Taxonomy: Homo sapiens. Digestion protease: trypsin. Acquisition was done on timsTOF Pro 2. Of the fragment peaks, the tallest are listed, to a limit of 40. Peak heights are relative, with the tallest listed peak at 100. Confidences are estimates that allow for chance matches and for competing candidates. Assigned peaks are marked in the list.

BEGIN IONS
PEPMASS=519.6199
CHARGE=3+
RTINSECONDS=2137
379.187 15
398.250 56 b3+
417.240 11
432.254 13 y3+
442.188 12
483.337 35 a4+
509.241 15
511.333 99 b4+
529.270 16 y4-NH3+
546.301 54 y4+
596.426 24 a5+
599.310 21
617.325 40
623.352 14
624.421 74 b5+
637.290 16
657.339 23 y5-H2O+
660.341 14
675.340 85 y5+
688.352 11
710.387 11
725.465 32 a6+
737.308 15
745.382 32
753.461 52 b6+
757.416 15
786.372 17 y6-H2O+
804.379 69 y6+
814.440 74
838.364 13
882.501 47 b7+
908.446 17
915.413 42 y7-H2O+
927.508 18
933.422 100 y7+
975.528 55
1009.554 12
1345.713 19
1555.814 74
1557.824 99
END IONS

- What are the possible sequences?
  RLQLLEEENKER - firm

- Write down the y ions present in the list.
  y3, y4, y5, y6 and y7.

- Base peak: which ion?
  The identity of the m/z 933.422 peak is y7+: the last 7 residues (EEENKER), charge 1+.

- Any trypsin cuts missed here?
  Cleavage was missed after R1 and K10, for a total of 2.